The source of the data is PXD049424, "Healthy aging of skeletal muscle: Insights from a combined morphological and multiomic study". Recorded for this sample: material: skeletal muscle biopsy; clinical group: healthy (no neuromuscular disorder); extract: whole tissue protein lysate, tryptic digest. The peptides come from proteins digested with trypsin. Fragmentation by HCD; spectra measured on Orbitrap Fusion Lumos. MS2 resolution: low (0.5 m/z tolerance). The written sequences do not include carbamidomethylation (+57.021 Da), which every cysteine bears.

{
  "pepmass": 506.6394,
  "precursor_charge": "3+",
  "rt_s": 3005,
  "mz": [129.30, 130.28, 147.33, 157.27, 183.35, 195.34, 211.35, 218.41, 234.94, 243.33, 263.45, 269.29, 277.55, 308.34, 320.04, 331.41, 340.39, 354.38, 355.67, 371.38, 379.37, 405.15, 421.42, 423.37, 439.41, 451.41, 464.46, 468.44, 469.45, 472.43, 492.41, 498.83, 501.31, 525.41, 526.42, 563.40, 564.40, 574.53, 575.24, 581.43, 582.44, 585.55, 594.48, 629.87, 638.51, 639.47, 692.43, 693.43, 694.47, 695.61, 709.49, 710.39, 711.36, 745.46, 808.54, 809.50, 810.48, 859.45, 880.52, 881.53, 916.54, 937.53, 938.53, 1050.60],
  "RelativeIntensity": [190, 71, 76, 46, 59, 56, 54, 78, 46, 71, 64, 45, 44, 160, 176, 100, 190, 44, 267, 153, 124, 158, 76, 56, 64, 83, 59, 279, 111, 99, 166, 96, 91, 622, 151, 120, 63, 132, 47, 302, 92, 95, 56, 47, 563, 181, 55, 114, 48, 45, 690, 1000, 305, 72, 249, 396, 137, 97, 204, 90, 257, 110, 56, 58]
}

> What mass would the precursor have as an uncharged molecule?
M = (m/z − 1.00728) × 3 = 1516.896 Da.

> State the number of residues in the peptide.
14 residues.

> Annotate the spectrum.
147.33 (y1), 331.41 (y3), 525.41 (y5), 263.45 (y5 2+), 638.51 (y6), 320.04 (y6 2+), 709.49 (y7), 808.54 (y8), 937.53 (y9), 574.53 (y11 2+), 371.38 (b3), 581.43 (b5), 710.39 (b6), 809.50 (b7), 880.52 (b8), 594.48 (b11 2+), 129.30 (y1-H2O), 354.38 (b3-NH3), 563.40 (b5-H2O), 693.43 (b6-NH3), 585.55 (b11-H2O 2+), 355.67 (y7 2+ or b6 2+), 405.15 (y8 2+ or b7 2+), 451.41 (b4-NH3 or y4-NH3), 468.44 (y4 or b4), 526.42 (y5 13C), 582.44 (b5 13C), 639.47 (y6 13C), 694.47 (b6-NH3 13C), 711.36 (b6 13C), 810.48 (b7 13C), 881.53 (b8 13C), 938.53 (y9 13C)

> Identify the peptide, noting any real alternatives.
KIEPLEVALGHLAK, probability 99%

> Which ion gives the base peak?
That peak, m/z 710.39, is b6: the first 6 residues (KIEPLE), charge 1+.

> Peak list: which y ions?
y1, y3, y5, y6, y7, y8, y9 and y11.

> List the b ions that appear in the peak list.
b3, b5, b6, b7, b8 and b11.